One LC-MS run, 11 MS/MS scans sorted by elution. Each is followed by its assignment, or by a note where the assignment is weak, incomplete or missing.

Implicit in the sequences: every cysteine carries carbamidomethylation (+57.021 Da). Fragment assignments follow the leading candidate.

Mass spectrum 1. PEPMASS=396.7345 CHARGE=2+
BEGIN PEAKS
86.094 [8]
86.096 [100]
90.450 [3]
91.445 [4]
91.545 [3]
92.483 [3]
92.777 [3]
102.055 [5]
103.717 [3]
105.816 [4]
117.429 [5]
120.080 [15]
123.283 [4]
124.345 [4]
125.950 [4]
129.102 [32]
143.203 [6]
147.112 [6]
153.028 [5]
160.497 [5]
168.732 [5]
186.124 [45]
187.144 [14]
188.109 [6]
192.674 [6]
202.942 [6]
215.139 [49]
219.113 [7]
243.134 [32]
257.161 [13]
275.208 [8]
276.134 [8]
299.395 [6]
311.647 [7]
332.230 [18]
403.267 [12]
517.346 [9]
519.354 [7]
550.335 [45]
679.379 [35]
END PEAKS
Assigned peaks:
  147.112 y1
  275.208 y2
  332.230 y3
  403.267 y4
  550.335 y5
  679.379 y6
  243.134 b2
  129.102 y1-H2O
  215.139 a2
  186.124 internal GK
  219.113 internal FA
  257.161 internal AGK
  276.134 internal FAG
  86.096 immonium L/I
  102.055 immonium E
  120.080 immonium F
Best match: IEFAGKK
Confidence: 99%
Other contenders: none found
Calculated mass: 791.4541 Da; Share of listed intensity explained: 77%; Observed mass: 791.454 Da

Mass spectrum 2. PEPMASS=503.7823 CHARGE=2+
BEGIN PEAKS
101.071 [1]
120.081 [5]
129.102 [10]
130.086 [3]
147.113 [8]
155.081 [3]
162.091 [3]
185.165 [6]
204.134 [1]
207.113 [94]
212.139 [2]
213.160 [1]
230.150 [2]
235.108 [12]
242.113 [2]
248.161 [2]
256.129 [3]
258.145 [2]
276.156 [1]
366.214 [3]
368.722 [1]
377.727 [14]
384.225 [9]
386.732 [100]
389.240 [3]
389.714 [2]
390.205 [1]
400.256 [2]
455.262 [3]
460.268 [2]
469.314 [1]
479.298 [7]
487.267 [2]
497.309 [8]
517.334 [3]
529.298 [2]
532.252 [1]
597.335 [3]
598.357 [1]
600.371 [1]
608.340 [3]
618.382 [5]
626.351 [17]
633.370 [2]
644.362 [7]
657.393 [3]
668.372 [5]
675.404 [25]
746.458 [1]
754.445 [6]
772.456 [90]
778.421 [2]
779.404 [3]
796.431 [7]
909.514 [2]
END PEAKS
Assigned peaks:
  147.113 y1
  276.156 y2
  389.240 y3
  517.334 y4
  618.382 y5
  675.404 y6
  772.456 y7
  386.732 y7²⁺
  460.268 y8²⁺
  235.108 b2
  129.102 y1-H2O
  130.086 y1-NH3
  258.145 y2-H2O
  600.371 y5-H2O
  657.393 y6-H2O
  754.445 y7-H2O
  377.727 y7-H2O²⁺
  207.113 a2
  155.081 internal PG
  212.139 internal TK-H2O
  230.150 internal TK
  256.129 internal PGT
  384.225 internal PGTK
  400.256 internal GTKL
  497.309 internal PGTKL
  626.351 internal PGTKLE
  120.081 immonium F
Best match: SFPGTKLEK
Confidence: 99%
Other contenders: none found
Calculated mass: 1005.5495 Da; Share of listed intensity explained: 85%; Observed mass: 1005.550 Da

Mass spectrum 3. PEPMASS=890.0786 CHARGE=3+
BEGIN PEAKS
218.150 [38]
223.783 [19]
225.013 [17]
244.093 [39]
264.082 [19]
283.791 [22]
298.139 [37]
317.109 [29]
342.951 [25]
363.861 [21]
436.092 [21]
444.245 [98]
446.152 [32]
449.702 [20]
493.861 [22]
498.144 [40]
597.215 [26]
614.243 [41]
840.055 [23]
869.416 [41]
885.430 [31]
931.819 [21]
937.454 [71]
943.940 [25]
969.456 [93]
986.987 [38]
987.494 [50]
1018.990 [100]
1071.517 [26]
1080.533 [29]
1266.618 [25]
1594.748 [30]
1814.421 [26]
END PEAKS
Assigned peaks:
  218.150 y2
  444.245 y4
  885.430 y8
  969.456 y17²⁺
  1018.990 y18²⁺
  317.109 b3
  446.152 b4
  937.454 y17-CH4SO²⁺
  986.987 y18-CH4SO²⁺
  614.243 b6-H2O
  298.139 internal PEA
  987.494 y18-CH4SO²⁺ isotope
Best match: SDNESVVSNGNM[Oxidation]YTIRPNTEPEAK
Confidence: 90%
Other contenders: none found
Calculated mass: 2667.2082 Da; Share of listed intensity explained: 55%; Observed mass: 2667.214 Da

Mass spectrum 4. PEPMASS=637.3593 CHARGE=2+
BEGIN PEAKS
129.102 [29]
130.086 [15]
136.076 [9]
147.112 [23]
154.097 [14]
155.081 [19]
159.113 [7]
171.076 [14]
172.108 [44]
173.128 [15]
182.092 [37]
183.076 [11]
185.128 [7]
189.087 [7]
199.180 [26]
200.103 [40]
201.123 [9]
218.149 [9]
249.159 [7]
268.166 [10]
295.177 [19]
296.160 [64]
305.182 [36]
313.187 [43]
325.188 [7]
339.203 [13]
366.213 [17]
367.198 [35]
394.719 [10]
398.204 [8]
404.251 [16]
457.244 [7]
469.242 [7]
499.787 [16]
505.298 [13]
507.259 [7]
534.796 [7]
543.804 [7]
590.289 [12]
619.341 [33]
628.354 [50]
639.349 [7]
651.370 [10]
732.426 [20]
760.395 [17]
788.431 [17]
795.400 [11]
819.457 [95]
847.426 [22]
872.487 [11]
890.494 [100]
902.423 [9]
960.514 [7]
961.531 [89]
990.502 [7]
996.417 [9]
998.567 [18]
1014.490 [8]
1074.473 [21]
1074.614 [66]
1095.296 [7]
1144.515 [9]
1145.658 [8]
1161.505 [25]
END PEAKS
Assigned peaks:
  147.112 y1
  218.149 y2
  305.182 y3
  404.251 y4
  505.298 y5
  619.341 y6
  732.426 y7
  819.457 y8
  890.494 y9
  961.531 y10
  1074.614 y11
  1145.658 y12
  200.103 b2
  313.187 b3
  129.102 y1-H2O
  130.086 y1-NH3
  201.123 y2-NH3
  872.487 y9-H2O
  182.092 b2-H2O
  183.076 b2-NH3
  295.177 b3-H2O
  296.160 b3-NH3
  366.213 b4-H2O
  367.198 b4-NH3
  172.108 a2
  628.354 p-H2O²⁺
  185.128 internal AL
Best match: QALAASINTVSAK
Confidence: 99%
Other contenders: none found
Calculated mass: 1272.7038 Da; Share of listed intensity explained: 68%; Observed mass: 1272.704 Da
Probable second peptide in the scan: ISGDTTNEYFK (2+, m/z 637.80): y3 457.244, y7 902.423, y9 1074.473, y10 1161.505

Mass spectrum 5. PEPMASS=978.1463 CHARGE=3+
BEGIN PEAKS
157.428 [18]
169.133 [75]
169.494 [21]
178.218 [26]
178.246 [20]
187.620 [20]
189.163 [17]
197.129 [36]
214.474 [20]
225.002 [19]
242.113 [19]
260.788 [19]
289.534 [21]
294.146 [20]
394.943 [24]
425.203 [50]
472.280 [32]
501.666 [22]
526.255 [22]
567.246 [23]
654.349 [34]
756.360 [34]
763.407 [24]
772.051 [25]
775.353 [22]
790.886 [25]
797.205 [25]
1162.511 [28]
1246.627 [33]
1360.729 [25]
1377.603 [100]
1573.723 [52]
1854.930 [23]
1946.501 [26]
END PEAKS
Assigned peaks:
  425.203 y3
  756.360 y6
  1162.511 y9
  1377.603 y12
  1573.723 y14
  472.280 b5
  1246.627 b12
  197.129 b2-H2O
  526.255 internal PEDAI
Best match: LTSAVYAKPEDAIPVSGAYNESLMYDK
Confidence: 90%
Other contenders: none found
Calculated mass: 2931.4212 Da; Share of listed intensity explained: 39%; Observed mass: 2931.417 Da

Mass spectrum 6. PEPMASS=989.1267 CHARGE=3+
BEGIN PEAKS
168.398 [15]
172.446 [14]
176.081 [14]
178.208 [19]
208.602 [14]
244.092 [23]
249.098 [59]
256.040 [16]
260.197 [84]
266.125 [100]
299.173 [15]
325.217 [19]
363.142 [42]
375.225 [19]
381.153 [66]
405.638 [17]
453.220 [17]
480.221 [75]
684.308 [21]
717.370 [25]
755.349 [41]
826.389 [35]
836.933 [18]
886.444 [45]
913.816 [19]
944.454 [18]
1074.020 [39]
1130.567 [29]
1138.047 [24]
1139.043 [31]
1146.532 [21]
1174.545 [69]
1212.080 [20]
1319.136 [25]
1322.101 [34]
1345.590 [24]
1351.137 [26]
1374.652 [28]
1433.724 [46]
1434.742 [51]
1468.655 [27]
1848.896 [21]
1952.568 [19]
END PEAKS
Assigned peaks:
  260.197 y2
  375.225 y3
  886.444 y7
  1130.567 y9
  1433.724 y11
  717.370 y11²⁺
  1848.896 y16
  266.125 b2
  381.153 b3
  480.221 b4
  684.308 b6
  755.349 b7
  826.389 b8
  249.098 b2-NH3
  363.142 b3-H2O
  1468.655 b16-CH4SO
  244.092 internal QD
Best match: HQDVFGAAGSM[Oxidation]SGGVDFRPFPNNWDIK
Confidence: 90%
Other contenders: none found
Calculated mass: 2964.3613 Da; Share of listed intensity explained: 55%; Observed mass: 2964.358 Da

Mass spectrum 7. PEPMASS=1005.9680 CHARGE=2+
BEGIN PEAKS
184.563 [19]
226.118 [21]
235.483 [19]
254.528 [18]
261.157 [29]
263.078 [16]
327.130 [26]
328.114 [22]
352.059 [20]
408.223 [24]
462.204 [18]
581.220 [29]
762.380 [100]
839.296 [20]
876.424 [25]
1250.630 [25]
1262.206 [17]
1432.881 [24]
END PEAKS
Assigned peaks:
  261.157 y2
  408.223 y3
  762.380 y6
  876.424 y7
  1250.630 y10
  581.220 b6-NH3
  226.118 internal PQ
  327.130 internal PDN
  328.114 internal DPD
Best match: GVDPDNYFNINPQEFNK
Confidence: 90%
Other contenders: none found
Calculated mass: 2009.9119 Da; Share of listed intensity explained: 64%; Observed mass: 2009.921 Da

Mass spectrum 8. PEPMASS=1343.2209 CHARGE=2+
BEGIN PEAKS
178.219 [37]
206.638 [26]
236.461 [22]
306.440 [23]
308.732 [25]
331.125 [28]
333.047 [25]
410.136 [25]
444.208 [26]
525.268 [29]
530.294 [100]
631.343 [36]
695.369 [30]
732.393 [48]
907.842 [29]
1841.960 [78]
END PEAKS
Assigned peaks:
  530.294 y6
  631.343 y7
  732.393 y8
  695.369 y15²⁺
  1841.960 y20
  331.125 b4-H2O
  444.208 b5-H2O
Best match: SSSSIVIGLPANAVSGSELAITTPGGTAK
Confidence: 60%
Other contenders: none found
Observed mass: 2684.427 Da

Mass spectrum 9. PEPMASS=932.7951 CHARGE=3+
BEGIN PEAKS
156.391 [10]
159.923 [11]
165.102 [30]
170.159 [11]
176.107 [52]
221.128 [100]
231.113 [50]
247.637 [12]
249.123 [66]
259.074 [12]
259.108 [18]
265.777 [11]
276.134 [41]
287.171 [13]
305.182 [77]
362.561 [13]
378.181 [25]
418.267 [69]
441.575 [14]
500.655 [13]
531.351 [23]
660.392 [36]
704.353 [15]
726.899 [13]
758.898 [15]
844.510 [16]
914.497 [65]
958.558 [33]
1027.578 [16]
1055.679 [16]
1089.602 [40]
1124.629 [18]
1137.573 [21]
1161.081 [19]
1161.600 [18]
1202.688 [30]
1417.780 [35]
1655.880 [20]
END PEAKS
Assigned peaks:
  305.182 y3
  418.267 y4
  531.351 y5
  660.392 y6
  844.510 y8
  958.558 y9
  1089.602 y10
  1202.688 y11
  1417.780 y13
  1655.880 y15
  249.123 b2
  287.171 y3-H2O
  231.113 b2-H2O
  378.181 b3-H2O
  221.128 a2
  276.134 internal FQ
Best match: FTFQM[Oxidation]DNAGLTHSQLMNAIELIGTK
Confidence: 90%
Other contenders: none found
Calculated mass: 2795.3622 Da; Share of listed intensity explained: 61%; Observed mass: 2795.363 Da

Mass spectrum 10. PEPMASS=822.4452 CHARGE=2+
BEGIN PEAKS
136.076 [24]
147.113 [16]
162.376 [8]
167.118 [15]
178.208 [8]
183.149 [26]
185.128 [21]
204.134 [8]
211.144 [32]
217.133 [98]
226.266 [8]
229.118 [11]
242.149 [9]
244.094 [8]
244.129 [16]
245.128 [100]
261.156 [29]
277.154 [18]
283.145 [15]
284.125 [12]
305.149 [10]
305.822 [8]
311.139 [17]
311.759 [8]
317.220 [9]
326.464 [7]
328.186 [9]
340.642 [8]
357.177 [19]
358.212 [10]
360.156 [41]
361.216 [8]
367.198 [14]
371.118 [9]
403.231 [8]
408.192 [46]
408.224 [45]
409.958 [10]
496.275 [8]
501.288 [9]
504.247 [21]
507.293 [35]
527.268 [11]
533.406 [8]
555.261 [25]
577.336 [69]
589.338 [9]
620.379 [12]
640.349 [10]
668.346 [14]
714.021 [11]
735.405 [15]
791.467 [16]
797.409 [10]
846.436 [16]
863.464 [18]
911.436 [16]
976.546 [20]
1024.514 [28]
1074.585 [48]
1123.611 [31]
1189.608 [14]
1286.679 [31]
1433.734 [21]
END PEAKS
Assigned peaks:
  147.113 y1
  261.156 y2
  408.224 y3
  507.293 y4
  620.379 y5
  735.405 y6
  863.464 y7
  976.546 y8
  1123.611 y9
  1286.679 y10
  211.144 b2
  358.212 b3
  668.346 b5
  1024.514 b8
  244.129 y2-NH3
  846.436 y7-NH3
  183.149 a2
  640.349 a5
  328.186 internal DIV
  357.177 internal LQD
  408.192 internal PFY
  504.247 internal FLQD
  555.261 internal PFYF
  136.076 immonium Y
Best match: IPFYFLQDIVFNK
Confidence: 99%
Other contenders: none found
Calculated mass: 1642.8759 Da; Share of listed intensity explained: 42%; Observed mass: 1642.876 Da

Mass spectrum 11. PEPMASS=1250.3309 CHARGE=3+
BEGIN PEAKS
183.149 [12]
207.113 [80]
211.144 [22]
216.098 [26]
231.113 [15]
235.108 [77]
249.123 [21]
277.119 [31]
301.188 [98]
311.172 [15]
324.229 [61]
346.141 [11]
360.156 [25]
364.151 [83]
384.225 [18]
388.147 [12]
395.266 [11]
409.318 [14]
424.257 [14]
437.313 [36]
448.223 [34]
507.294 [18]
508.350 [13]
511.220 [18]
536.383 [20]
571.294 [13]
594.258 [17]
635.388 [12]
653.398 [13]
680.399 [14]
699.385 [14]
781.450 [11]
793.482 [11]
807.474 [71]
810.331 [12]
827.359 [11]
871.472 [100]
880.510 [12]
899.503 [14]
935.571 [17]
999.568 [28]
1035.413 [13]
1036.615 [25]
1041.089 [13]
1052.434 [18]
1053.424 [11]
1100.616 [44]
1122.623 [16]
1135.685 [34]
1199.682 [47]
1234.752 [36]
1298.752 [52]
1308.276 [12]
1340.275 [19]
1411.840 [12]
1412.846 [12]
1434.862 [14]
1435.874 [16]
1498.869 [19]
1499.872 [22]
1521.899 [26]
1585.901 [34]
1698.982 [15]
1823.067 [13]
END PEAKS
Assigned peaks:
  301.188 y3
  448.223 y4
  871.472 y9
  999.568 y10
  1100.616 y11
  1199.682 y12
  1298.752 y13
  1411.840 y14
  1498.869 y15
  1585.901 y16
  1698.982 y17
  1340.275 y27²⁺
  235.108 b2
  364.151 b3
  511.220 b4
  827.359 b7
  384.225 y4-CH4SO
  807.474 y9-CH4SO
  935.571 y10-CH4SO
  1036.615 y11-CH4SO
  1135.685 y12-CH4SO
  1234.752 y13-CH4SO
  1434.862 y15-CH4SO
  1521.899 y16-CH4SO
  1823.067 y19-CH4SO
  1308.276 y27-CH4SO²⁺
  346.141 b3-H2O
  594.258 b5-H2O
  810.331 b7-NH3
  1052.434 b10-H2O
  1053.424 b10-NH3
  207.113 a2
  183.149 internal PL-CO
  211.144 internal PL
  216.098 internal TN
  231.113 internal FT-H2O
  249.123 internal FT
  277.119 internal FE
  311.172 internal PAAA
  324.229 internal PLL
  388.147 internal NTGD
  395.266 internal APLL
  424.257 internal PAAAI
  437.313 internal PLLI
  536.383 internal PLLIV
  571.294 internal PAAAIM[Oxidation]
  1412.846 y14 isotope
  1435.874 y15-CH4SO isotope
  1499.872 y15 isotope
Best match: SFEFTNTGDAPLLIVGAESTLSSIVVTKPAAAIM[Oxidation]PGK
Confidence: 90%
Other contenders: none found
Calculated mass: 3747.9645 Da; Share of listed intensity explained: 87%; Observed mass: 3747.971 Da

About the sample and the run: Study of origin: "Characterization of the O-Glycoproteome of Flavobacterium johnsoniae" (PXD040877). Derived from Flavobacterium johnsoniae UW101. Recorded for this sample: strain: UW101; extract: SDS-PAGE gel bands, trypsin digest. Peptides were generated by digestion with trypsin. Source instrument: Orbitrap Fusion Lumos.